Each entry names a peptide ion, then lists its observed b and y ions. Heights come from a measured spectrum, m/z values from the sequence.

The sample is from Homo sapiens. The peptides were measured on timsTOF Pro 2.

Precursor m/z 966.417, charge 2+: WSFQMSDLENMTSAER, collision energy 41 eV
• [274.119]=524 b2
• [304.162]=171 y2
• [375.199]=371 y3
• [421.187]=276 b3
• [462.231]=733 y4
• [549.246]=733 b4
• [563.278]=1000 y5
• [680.286]=381 b5
• [694.319]=209 y6
• [767.318]=428 b6
• [808.362]=619 y7
• [937.404]=409 y8
• [995.429]=448 b8
• [1050.488]=400 y9
• [1124.472]=276 b9
• [1165.515]=571 y10
• [1238.515]=190 b10
• [1252.547]=514 y11
• [1369.555]=457 b11
• [1383.588]=619 y12
• [1658.715]=791 y14

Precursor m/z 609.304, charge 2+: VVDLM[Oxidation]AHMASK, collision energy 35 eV
• [305.182]=763 y3
• [314.171]=1000 b3
• [436.222]=355 y4
• [644.318]=671 y6
• [791.354]=290 y7
• [904.438]=816 y8
• [1019.465]=697 y9
• [1118.533]=263 y10

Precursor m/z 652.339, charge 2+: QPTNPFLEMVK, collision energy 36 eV
• [377.222]=608 y3
• [506.264]=1000 y4
• [619.348]=733 y5
• [766.417]=475 y6
• [863.470]=733 y7

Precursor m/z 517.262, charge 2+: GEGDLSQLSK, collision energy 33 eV
• [234.145]=557 y2
• [347.229]=218 y3
• [475.287]=524 y4
• [562.320]=492 y5
• [675.404]=605 y6
• [790.430]=250 y7
• [847.452]=1000 y8